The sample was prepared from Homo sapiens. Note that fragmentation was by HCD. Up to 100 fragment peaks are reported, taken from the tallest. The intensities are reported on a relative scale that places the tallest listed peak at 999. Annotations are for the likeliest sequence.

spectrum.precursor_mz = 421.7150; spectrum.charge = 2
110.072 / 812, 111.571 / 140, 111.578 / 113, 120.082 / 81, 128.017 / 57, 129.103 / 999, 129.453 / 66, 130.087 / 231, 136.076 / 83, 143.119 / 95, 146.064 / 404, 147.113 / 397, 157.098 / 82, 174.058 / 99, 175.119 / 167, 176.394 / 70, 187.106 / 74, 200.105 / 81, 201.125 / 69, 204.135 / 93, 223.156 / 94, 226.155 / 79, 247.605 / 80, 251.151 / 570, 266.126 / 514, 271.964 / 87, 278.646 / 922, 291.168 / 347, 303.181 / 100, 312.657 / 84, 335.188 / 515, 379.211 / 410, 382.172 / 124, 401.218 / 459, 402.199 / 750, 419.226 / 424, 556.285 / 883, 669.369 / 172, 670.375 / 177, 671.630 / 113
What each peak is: 147.113 (y_1 +K); 204.135 (y_2 +G); 291.168 (y_3 +S); 419.226 (y_4 +Q); 556.285 (y_5 +H); 278.646 (y_5^2); 669.369 (y_6 +L); 335.188 (y_6^2); 174.058 (b_1 +(+42.01)-M); 129.103 (y_1-18); 130.087 (y_1-17); 187.106 (y_2-17); 401.218 (y_4-18); 402.199 (y_4-17); 146.064 (a_1); 223.156 (LH-28 internal); 251.151 (LH internal); 266.126 (HQ internal); 379.211 (LHQ internal); 110.072 (immonium H)
Top hit: (+42.01)-MLHQSGK - 99%
Elemental formula: C35H59N11O11S
Monoisotopic mass: 841.4116 Da
Mass error: +4.5 ppm
Share of listed intensity explained: 82%
Backbone bonds with an ion: 6 of 6
Protein's organism: Homo sapiens
Neutral mass: 841.415 Da
Order not shown by the fragments: none